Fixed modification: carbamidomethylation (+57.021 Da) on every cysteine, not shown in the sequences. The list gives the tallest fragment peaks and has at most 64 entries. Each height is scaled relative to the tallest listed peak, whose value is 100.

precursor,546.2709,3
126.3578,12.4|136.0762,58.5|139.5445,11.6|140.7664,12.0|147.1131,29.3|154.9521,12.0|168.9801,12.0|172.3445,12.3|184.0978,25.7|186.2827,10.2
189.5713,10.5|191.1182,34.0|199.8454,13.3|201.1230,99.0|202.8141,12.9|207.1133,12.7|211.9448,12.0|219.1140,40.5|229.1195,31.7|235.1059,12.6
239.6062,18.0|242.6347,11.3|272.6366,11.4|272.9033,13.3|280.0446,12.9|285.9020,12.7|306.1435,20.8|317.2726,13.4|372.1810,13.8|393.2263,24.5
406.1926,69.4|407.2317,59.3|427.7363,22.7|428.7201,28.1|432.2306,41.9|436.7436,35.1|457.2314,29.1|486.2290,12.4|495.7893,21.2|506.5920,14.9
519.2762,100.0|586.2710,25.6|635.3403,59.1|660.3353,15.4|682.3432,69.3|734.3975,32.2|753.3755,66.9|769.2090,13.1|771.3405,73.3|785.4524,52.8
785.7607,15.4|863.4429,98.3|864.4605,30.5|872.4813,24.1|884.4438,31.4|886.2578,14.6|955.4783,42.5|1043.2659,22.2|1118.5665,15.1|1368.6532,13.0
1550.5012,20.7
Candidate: YNHK(succ)GALAYIGSDK
Probability correct: 90%
Elemental formula: C73H109N19O24
Mass error: +1.0 ppm
Bonds covered: 6 of 13
Protein: External NADH-ubiquinone oxidoreductase 1, mitochondrial (NDE1, P40215)
Precursor neutral mass: 1635.791 Da
Order taken from the database: Y1-A6, G11-D13
Ion assignments:
126.3578,12.4 [?]|136.0762,58.5 [imm. Y]|139.5445,11.6 [?]|140.7664,12.0 [?]|147.1131,29.3 [y1+]|154.9521,12.0 [?]|168.9801,12.0 [?]|172.3445,12.3 [?]|184.0978,25.7 [?]|186.2827,10.2 [?]
189.5713,10.5 [?]|191.1182,34.0 [?]|199.8454,13.3 [?]|201.1230,99.0 [?]|202.8141,12.9 [?]|207.1133,12.7 [?]|211.9448,12.0 [?]|219.1140,40.5 [?]|229.1195,31.7 [?]|235.1059,12.6 [?]
239.6062,18.0 [?]|242.6347,11.3 [?]|272.6366,11.4 [?]|272.9033,13.3 [?]|280.0446,12.9 [?]|285.9020,12.7 [?]|306.1435,20.8 [?]|317.2726,13.4 [?]|372.1810,13.8 [?]|393.2263,24.5 [?]
406.1926,69.4 [y4+]|407.2317,59.3 [?]|427.7363,22.7 [?]|428.7201,28.1 [?]|432.2306,41.9 [?]|436.7436,35.1 [?]|457.2314,29.1 [?]|486.2290,12.4 [?]|495.7893,21.2 [?]|506.5920,14.9 [?]
519.2762,100.0 [y5+]|586.2710,25.6 [?]|635.3403,59.1 [?]|660.3353,15.4 [?]|682.3432,69.3 [y6+]|734.3975,32.2 [?]|753.3755,66.9 [y7+]|769.2090,13.1 [?]|771.3405,73.3 [b6+]|785.4524,52.8 [?]
785.7607,15.4 [?]|863.4429,98.3 [?]|864.4605,30.5 [?]|872.4813,24.1 [?]|884.4438,31.4 [?]|886.2578,14.6 [?]|955.4783,42.5 [?]|1043.2659,22.2 [?]|1118.5665,15.1 [?]|1368.6532,13.0 [?]
1550.5012,20.7 [?]

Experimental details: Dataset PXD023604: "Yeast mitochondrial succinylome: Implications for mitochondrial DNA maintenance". Biological source: Saccharomyces cerevisiae. Sample details: material: mitochondria (mitoplasts); genotype: wild type; extract: anti-succinyllysine enrichment. Peptides were generated by digestion with trypsin. MS/MS on LTQ Orbitrap Elite, fragmentation by HCD.